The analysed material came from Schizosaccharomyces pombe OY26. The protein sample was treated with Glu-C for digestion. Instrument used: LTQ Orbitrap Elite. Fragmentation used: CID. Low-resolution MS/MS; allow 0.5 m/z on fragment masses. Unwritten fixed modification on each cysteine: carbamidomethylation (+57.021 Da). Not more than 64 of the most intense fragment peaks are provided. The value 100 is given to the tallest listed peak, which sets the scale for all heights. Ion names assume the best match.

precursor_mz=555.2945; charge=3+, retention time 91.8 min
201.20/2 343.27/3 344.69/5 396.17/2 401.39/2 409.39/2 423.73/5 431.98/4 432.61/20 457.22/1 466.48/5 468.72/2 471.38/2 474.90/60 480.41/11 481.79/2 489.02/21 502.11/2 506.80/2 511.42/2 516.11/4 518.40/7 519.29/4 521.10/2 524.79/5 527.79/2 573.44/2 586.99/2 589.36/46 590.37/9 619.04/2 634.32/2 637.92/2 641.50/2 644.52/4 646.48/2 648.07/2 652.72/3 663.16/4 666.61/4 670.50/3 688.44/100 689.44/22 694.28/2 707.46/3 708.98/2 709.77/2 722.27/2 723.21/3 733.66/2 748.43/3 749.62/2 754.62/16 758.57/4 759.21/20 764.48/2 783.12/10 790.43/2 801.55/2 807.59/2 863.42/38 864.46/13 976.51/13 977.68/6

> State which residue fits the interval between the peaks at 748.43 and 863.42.
Gap of 114.99 observed, consistent with residue mass 115.03 for aspartate (D).

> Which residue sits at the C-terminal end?
Glutamate, E.

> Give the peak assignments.
m/z 518.40: y4
m/z 589.36: y5 +A
m/z 688.44: y6 +V
m/z 344.69: y6^2
m/z 801.55: y7 +I
m/z 754.62: y12^2
m/z 783.12: y13^2 +G
m/z 343.27: b3 +VGW
m/z 748.43: b6 +KYN
m/z 863.42: b7 +D
m/z 432.61: b7^2
m/z 976.51: b8 +I
m/z 489.02: b8^2
m/z 637.92: b11^2 +VAK
m/z 759.21: b13^2 +LE
m/z 670.50: y6-H2O
m/z 590.37: y5+i
m/z 689.44: y6+i
m/z 864.46: b7+i
m/z 977.68: b8+i

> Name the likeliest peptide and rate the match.
VGWKYNDIVAKLEE, high, 99%

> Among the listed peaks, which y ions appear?
y4, y5, y6, y7, y12 and y13.

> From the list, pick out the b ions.
b3, b6, b7, b8, b11 and b13.

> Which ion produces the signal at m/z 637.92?
The signal at m/z 637.92 corresponds to b11^2, namely the first 11 residues (VGWKYNDIVAK), charge 2+.